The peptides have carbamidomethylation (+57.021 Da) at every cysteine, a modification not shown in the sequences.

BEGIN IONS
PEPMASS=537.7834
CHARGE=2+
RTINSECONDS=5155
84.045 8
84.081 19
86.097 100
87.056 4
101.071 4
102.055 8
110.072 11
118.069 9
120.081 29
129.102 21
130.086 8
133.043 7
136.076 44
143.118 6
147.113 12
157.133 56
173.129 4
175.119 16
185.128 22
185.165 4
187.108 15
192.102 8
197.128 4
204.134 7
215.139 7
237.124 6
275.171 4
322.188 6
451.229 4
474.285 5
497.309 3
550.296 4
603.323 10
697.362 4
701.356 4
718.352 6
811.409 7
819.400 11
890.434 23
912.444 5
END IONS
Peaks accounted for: 175.119 -> y1 | 474.285 -> y3 | 603.323 -> y4 | 718.352 -> y5 | 819.400 -> y6 | 890.434 -> y7 | 185.128 -> b2 | 157.133 -> a2 | 84.045 -> imm(E-H2O) | 86.097 -> imm(L/I) | 102.055 -> imm(E)
First choice: AIATDEWLR (confidence 0.50); else ALATDEWLR (confidence 0.50)
I/L variants: identical fragment masses.
Neutral mass: 1073.552 Da

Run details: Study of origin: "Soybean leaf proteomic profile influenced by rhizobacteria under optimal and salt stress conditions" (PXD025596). Species: Glycine max. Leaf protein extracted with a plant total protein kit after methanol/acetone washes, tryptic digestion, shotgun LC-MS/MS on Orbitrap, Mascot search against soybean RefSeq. Proteolysis was carried out with trypsin. The instrument in this experiment was Q Exactive HF.